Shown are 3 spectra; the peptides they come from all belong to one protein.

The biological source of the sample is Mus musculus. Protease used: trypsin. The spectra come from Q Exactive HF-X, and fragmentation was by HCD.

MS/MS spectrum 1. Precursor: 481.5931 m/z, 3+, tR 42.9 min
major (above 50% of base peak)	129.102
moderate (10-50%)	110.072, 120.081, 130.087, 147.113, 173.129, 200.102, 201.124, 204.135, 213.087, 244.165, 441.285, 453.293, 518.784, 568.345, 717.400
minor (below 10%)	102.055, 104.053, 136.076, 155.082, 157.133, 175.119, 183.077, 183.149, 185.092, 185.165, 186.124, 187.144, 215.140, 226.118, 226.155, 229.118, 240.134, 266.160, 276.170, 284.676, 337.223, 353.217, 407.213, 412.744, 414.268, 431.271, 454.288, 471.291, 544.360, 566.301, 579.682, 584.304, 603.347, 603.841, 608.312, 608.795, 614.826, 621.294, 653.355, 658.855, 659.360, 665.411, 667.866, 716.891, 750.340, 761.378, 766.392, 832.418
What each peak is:
y1: 147.113
y2: 244.165
y7^2: 412.744
y9^2: 518.784
y10^2: 584.304
b2: 276.170
b3: 407.213
y1-H2O: 129.102
y1-NH3: 130.087
y2-H2O: 226.155
M immonium: 104.053
H immonium: 110.072
F immonium: 120.081
Candidate sequences:
1. FKMPDMHIKAPK - 99%
Likely also present: AQKLPDLSLVENKEHKPGPIGK, charge 5, m/z 480.47; its peaks: b2 200.102, y2 204.135, y4 414.268, b4 441.285, y5 471.291, y6 568.345

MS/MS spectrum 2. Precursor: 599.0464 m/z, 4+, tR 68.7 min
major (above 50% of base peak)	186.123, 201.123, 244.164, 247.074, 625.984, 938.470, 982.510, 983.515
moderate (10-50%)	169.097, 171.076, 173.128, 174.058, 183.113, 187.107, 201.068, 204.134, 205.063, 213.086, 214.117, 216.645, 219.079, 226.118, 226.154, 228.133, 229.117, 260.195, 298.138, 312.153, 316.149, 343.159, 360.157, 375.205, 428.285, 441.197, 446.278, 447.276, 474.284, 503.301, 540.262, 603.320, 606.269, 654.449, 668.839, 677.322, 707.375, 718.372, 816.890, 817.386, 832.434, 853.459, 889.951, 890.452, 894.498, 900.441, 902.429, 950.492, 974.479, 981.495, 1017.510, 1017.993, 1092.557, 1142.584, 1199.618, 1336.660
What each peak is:
y2: 244.164
y3: 375.205
y4: 503.301
y9: 1142.584
y10: 1199.618
y11: 1336.660
y11^2: 668.839
y12^2: 718.372
y14^2: 832.434
y15^2: 889.951
y16^2: 938.470
y16^3: 625.984
y18^2: 1017.510
b2: 247.074
b3: 360.157
y2-H2O: 226.154
a2: 219.079
internal DIS-H2O: 298.138
internal PDV: 312.153
internal DIS: 316.149
internal PDVE: 441.197
internal PDVEV: 540.262
internal PDVEVH: 677.322
y15^2+i: 890.452
Candidate sequences:
1. MDISAPDVEVHGPEWNLKMPK - 99%

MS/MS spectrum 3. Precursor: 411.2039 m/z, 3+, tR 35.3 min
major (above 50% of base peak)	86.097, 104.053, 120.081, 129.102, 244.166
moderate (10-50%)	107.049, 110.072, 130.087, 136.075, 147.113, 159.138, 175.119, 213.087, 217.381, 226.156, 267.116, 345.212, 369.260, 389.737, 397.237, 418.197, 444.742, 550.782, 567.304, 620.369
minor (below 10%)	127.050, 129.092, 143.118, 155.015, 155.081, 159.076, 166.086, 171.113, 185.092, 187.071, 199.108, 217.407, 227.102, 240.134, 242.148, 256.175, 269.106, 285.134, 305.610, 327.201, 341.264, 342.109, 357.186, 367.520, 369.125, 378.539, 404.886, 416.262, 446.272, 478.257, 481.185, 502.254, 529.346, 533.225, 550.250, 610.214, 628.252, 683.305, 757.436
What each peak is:
y1: 147.113
y2: 244.166
y3: 345.212
y6: 757.436
y7^2: 444.742
y8^2: 502.254
y9^2: 550.782
y1-H2O: 129.102
y1-NH3: 130.087
y2-H2O: 226.156
y3-H2O: 327.201
internal PDMH: 481.185
internal PDMHF: 628.252
M immonium: 104.053
H immonium: 110.072
F immonium: 120.081
Candidate sequences:
1. MPDMHFKTPK - 99%

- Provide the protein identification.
  AHNAK nucleoprotein (Ahnak, E9Q616).